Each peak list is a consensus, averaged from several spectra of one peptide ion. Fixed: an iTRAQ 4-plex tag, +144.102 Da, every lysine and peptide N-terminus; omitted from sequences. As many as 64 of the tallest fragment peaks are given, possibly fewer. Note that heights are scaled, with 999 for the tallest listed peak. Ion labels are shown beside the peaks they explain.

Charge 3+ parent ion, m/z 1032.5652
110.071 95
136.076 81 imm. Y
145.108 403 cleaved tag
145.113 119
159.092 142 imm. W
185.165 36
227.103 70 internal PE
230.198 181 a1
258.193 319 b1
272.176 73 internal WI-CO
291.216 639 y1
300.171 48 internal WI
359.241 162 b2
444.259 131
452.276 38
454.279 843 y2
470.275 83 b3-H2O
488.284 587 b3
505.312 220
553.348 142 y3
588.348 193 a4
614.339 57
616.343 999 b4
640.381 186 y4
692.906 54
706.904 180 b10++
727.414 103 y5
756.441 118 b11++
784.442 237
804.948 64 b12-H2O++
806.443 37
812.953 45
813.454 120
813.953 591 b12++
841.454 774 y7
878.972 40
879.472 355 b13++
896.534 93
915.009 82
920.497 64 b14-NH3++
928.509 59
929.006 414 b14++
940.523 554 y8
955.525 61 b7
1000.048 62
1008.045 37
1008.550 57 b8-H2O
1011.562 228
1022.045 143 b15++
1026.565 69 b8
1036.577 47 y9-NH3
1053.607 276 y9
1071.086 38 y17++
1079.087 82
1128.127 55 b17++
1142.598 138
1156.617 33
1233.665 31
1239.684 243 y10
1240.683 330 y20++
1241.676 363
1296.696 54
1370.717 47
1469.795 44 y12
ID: LTEQPELANKVDMVWIVGGSSVYK
Reliability: 99%
Formula: C132[13C]9H227N32[15N]3O40S
Bond coverage: 19 of 23
Residues whose order the peaks leave open: P5-L7, N9-K10

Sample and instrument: This one is from Plasmodium falciparum. Spectra were acquired by HCD fragmentation.